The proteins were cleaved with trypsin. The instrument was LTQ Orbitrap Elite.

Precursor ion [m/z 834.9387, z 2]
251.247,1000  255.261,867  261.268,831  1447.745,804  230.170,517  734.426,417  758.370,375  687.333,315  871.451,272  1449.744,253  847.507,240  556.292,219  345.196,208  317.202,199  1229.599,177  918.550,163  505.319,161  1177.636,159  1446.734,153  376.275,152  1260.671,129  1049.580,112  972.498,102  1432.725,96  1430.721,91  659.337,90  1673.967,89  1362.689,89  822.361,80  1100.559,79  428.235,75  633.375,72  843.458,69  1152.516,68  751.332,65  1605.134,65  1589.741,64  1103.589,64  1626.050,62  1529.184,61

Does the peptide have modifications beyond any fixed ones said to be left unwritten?
Yes: a TMT 6/10/11-plex tag on the N-terminus, oxidation on M2 and a TMT 6/10/11-plex tag on K10.

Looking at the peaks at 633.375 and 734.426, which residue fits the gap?
A gap of 101.051 fits threonine (T), residue mass 101.048.

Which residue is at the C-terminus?
K, lysine.

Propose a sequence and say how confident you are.
(tmt)-DM(ox)QMAITQEK(tmt) (almost certain, 98%)

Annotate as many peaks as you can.
y1 376.275, y2 505.319, y3 633.375, y4 734.426, y5 847.507, y6 918.550, y7 1049.580, y8 1177.636, b1 345.196, b4 751.332, b5 822.361, b2-CH4SO 428.235, b3-CH4SO 556.292, b4-CH4SO 687.333, b5-CH4SO 758.370, b6-CH4SO 871.451, b7-CH4SO 972.498, b8-CH4SO 1100.559, b9-CH4SO 1229.599, a1 317.202, whole tag 230.170

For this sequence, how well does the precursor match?
That is an error of 0.0 ppm, since the calculated m/z is 834.9387.

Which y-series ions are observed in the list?
y1, y2, y3, y4, y5, y6, y7 and y8.

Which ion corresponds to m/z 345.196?
The signal at m/z 345.196 corresponds to b1, namely the first residue (D), charge 1+.

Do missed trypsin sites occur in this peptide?
No.